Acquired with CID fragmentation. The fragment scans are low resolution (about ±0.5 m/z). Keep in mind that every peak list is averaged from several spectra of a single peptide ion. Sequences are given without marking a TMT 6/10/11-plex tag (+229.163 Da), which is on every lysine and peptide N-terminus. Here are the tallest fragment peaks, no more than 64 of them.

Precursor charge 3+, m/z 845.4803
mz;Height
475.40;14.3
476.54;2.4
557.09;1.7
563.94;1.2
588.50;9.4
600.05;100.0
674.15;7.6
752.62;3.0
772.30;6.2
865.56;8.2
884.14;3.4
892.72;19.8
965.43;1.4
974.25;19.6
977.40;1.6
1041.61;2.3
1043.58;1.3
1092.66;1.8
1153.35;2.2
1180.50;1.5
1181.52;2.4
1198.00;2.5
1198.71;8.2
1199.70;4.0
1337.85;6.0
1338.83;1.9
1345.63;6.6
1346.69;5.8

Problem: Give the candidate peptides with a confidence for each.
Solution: YFKGEDFPVQNYIVK
Estimated probability: 0.99

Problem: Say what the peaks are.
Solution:
y2 475.40
y2 13C 476.54
y3 588.50
b6++ 600.05
y5 865.56
b11++ 892.72
b12++ 974.25
y7 1092.66
b6 1198.71
b6 13C 1199.70
b7 1345.63
b7 13C 1346.69

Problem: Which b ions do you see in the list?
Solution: b6, b7, b11 and b12.

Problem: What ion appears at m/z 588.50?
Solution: m/z 588.50: y3, the last 3 residues (IVK), charge 1+.

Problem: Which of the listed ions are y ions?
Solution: y2, y3, y5 and y7.